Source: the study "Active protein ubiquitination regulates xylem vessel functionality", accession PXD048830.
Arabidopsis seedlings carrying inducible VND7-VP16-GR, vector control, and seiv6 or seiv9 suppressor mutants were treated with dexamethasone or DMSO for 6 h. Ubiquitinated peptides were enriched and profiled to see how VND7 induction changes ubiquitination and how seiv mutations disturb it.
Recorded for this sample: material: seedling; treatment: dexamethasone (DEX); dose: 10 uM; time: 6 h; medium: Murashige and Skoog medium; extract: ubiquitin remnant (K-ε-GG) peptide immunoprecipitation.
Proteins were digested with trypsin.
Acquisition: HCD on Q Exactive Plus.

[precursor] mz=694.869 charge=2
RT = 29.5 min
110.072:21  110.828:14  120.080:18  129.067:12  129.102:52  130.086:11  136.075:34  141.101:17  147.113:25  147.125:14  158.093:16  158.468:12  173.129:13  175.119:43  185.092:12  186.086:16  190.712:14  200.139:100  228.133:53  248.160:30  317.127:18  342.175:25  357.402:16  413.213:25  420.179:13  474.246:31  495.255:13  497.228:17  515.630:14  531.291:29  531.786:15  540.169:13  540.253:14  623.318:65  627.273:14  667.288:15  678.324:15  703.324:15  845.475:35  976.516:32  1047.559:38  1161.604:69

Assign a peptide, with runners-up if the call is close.
NLNAMNQLK[+114.0429]TK
Match probability: 99%

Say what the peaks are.
y1 147.113; y2 248.160; y6 845.475; y7 976.516; y8 1047.559; y9 1161.604; b2 228.133; b3 342.175; b4 413.213; y1-H2O 129.102; y1-NH3 130.086; a2 200.139; internal NA-CO 158.093; internal NA 186.086; internal NAM 317.127